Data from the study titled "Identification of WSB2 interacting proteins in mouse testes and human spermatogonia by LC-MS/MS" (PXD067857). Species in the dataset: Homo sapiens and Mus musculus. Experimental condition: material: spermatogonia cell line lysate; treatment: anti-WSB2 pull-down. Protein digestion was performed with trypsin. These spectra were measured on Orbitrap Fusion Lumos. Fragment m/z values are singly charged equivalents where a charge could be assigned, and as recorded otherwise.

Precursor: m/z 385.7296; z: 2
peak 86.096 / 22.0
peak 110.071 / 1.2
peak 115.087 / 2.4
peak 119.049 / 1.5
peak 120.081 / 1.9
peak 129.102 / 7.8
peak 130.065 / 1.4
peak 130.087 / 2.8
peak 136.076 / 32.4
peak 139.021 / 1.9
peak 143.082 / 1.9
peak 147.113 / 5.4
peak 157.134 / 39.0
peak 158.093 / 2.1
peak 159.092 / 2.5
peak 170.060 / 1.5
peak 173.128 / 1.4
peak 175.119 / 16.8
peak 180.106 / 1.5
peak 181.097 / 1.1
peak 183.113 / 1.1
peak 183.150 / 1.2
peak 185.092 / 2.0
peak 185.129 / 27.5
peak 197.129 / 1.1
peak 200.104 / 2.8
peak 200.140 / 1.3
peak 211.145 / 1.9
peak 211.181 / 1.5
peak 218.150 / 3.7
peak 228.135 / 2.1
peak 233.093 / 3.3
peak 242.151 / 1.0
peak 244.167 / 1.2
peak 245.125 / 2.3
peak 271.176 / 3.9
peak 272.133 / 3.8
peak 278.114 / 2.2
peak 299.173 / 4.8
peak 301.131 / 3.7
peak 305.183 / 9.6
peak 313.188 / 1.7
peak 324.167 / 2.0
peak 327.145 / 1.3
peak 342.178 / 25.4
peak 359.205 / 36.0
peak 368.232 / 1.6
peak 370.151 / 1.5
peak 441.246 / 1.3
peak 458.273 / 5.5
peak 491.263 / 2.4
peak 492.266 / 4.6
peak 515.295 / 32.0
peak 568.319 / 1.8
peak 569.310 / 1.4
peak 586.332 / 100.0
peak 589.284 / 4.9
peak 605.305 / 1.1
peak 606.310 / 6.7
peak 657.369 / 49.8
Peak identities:
ion	m/z
y1 +R	175.119
y3 +SP	359.205
y4 +V	458.273
y5 +Q	586.332
y6 +A	657.369
b2 +LA	185.129
b3 +Q	313.188
y1-NH3	158.093
y3-NH3	342.178
y4-NH3	441.246
y5-H2O	568.319
y5-NH3	569.310
a2	157.134
int(SP)	185.092
int(AQ)	200.104
int(QV-CO)	200.140
int(QV)	228.135
int(AQV)	299.173
immonium L/I	86.096
Proposed peptide: LAQVSPR, fairly confident, 95%
Elemental formula: C33H59N11O10
Calculated mass: 769.4446 Da
Error: +0.0 ppm
Share of listed intensity explained: 67%
Bonds covered: 5 of 6
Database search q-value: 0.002
Neutral mass: 769.445 Da
Residues the ladder does not order: S5-P6